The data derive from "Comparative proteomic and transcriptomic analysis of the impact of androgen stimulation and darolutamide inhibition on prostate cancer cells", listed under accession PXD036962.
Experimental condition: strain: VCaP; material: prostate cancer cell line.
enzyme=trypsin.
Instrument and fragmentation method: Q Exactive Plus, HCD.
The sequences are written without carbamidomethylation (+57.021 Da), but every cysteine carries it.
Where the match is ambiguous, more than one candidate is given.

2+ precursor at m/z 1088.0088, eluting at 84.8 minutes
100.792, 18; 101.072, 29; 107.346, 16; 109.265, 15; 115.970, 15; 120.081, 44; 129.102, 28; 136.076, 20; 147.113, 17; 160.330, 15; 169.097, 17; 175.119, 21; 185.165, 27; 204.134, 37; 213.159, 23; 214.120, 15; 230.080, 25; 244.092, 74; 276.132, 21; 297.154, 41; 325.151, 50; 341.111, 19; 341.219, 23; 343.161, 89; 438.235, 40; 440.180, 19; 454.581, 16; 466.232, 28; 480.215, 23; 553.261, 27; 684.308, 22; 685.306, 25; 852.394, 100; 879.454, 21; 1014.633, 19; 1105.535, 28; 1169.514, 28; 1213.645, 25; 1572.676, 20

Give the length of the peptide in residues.
Peptide length = 19 residues.

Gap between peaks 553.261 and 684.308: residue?
They sit 131.047 apart, and that matches methionine (M) (residue mass 131.040).

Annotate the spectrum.
147.113 y(1), 204.134 y(2), 466.232 y(4), 553.261 y(5), 684.308 y(6), 852.394 y(8), 244.092 b(2), 343.161 b(3), 129.102 y(1)-18, 1105.535 y(11)-64, 325.151 b(3)-18, 438.235 b(4)-18, 169.097 int. PA, 185.165 int. VI-28, 213.159 int. VI, 214.120 int. NV, 276.132 int. FQ, 101.072 imm(Q), 120.081 imm(F)

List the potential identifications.
1. ENVIFFQQGM[Oxidation]LPAMSFDGK, 90%

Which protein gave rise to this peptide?
UDP-N-acetylhexosamine pyrophosphorylase (UAP1, Q16222), residues 189 to 207.

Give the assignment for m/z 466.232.
The signal at m/z 466.232 is annotated y(4): the last 4 residues (FDGK), charge 1+.

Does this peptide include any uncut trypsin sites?
None present.